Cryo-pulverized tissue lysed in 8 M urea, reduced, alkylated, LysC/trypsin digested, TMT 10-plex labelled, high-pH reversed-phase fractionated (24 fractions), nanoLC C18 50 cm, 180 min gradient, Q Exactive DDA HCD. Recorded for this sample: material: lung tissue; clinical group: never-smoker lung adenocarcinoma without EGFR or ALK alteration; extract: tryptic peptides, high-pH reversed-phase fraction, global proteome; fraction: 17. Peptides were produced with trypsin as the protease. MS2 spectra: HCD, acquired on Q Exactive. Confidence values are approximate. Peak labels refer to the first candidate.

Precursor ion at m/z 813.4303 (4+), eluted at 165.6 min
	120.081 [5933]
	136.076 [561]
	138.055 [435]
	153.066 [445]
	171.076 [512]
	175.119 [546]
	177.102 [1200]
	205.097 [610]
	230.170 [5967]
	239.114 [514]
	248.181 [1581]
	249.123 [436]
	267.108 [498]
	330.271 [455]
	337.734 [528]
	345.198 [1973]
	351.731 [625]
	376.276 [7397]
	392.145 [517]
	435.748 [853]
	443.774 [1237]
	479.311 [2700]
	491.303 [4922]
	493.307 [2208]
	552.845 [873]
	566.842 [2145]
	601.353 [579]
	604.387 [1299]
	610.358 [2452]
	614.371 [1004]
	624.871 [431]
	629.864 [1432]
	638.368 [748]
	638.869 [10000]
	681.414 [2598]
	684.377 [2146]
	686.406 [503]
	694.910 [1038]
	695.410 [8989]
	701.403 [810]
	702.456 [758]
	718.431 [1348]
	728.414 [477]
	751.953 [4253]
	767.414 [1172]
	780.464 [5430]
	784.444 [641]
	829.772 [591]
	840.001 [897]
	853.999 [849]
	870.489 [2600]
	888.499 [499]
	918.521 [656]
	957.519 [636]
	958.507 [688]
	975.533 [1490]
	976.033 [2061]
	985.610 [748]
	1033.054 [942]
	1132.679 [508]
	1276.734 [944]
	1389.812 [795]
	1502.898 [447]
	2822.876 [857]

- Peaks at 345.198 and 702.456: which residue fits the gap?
  The gap amounts to 357.258; the matching residue is lysine (K) with a TMT 6/10/11-plex tag at residue mass 357.258.

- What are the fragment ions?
  376.276	y(1) +K[+229.1629]
491.303	y(2) +D
604.387	y(3) +L
718.431	y(4) +N
345.198	b(1) +[+229.1629]-D
702.456	b(2) +K[+229.1629]
351.731	b(2)^2
443.774	b(4)^2 +PS
985.610	b(5) +V
493.307	b(5)^2
1132.679	b(6) +F
566.842	b(6)^2
610.358	b(7)^2 +S
1276.734	b(8) +G
638.869	b(8)^2
1389.812	b(9) +L
695.410	b(9)^2
1502.898	b(10) +L
751.953	b(10)^2
780.464	b(11)^2 +G
853.999	b(12)^2 +F
918.521	b(13)^2 +E
976.033	b(14)^2 +D
1033.054	b(15)^2 +N
701.403	y(4)-17
888.499	y(6)-64
975.533	y(7)-64
601.353	b(7)-18^2
629.864	b(8)-18^2
686.406	b(9)-18^2
177.102	int. GF-28
205.097	int. GF
392.145	int. FED
120.081	immonium F
230.170	intact tag

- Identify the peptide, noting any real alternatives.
  [+229.1629]-DK[+229.1629]PSVFSGLLGFEDNFSSM[+15.9949]NLDK[+229.1629]
Posterior probability: 99%

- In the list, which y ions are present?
  y1, y2, y3 and y4.

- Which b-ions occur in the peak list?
  b1, b2, b4, b5, b6, b7, b8, b9, b10, b11, b12, b13, b14 and b15.